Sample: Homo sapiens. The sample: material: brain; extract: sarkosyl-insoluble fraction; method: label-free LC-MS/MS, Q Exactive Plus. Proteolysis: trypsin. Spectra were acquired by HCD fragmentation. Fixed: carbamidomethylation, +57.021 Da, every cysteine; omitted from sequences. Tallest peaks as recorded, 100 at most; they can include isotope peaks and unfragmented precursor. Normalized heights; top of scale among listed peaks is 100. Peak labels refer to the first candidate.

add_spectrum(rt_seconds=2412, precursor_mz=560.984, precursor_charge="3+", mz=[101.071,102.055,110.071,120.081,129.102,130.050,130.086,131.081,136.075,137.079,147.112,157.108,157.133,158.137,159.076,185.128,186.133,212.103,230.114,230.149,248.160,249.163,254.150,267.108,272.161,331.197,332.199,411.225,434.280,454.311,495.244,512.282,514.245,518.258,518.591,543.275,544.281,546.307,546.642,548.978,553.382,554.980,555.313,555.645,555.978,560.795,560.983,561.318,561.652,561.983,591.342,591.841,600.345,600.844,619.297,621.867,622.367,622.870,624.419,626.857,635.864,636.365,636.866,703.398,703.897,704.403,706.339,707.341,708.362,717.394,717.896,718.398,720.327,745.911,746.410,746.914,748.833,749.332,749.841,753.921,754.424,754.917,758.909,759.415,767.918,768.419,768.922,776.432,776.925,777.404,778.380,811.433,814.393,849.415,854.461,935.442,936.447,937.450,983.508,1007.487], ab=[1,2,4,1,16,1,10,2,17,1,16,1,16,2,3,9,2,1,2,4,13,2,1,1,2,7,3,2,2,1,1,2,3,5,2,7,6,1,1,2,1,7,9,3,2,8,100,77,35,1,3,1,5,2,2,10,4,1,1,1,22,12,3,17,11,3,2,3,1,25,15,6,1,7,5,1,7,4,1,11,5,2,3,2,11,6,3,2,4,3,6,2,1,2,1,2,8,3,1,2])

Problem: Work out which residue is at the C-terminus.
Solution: Lysine (K).

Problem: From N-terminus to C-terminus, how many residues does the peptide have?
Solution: Residues: 16.

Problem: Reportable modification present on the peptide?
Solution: No, none to report.

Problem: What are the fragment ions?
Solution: 129.102 -> y1-H2O | 130.086 -> y1-NH3 | 131.081 -> internal AS-CO | 136.075 -> immonium Y | 137.079 -> immonium Y 13C | 147.112 -> y1 | 157.133 -> internal AL-CO | 158.137 -> internal AL-CO 13C | 159.076 -> internal AS | 185.128 -> internal AL | 186.133 -> internal AL 13C | 230.149 -> y2-H2O | 248.160 -> y2 | 249.163 -> y2 13C | 411.225 -> y3 | 434.280 -> b8++ | 454.311 -> b4 | 553.382 -> b5 | 554.980 -> p-H2O+++ | 555.313 -> p-NH3+++ | 555.645 -> p-NH3+++ 13C | 555.978 -> p-NH3+++ 13C2 | 560.983 -> p+++ | 561.318 -> p+++ 13C | 561.652 -> p+++ 13C2 | 561.983 -> p+++ 13C3 | 591.342 -> b12-H2O++ | 591.841 -> b12-H2O++ 13C | 600.345 -> b12++ | 600.844 -> b12++ 13C | 624.419 -> b6 | 626.857 -> b13-H2O++ | 635.864 -> b13++ | 636.365 -> b13++ 13C | 636.866 -> b13++ 13C2 | 717.394 -> b14++ | 717.896 -> b14++ 13C | 718.398 -> b14++ 13C2 | 753.921 -> y15-H2O++ | 754.424 -> y15-H2O++ 13C | 758.909 -> b15-H2O++ | 759.415 -> b15-H2O++ 13C | 767.918 -> b15++ | 768.419 -> b15++ 13C | 768.922 -> b15++ 13C2 | 814.393 -> y8

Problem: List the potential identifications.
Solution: RALIVASRGSTSAYTK
Probability correct: 99%

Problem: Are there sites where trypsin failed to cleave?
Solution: Yes, 2: after R1 and R8.

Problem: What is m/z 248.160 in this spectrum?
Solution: The peak at m/z 248.160 is the ion y2, which here means the last 2 residues (TK), charge 1+.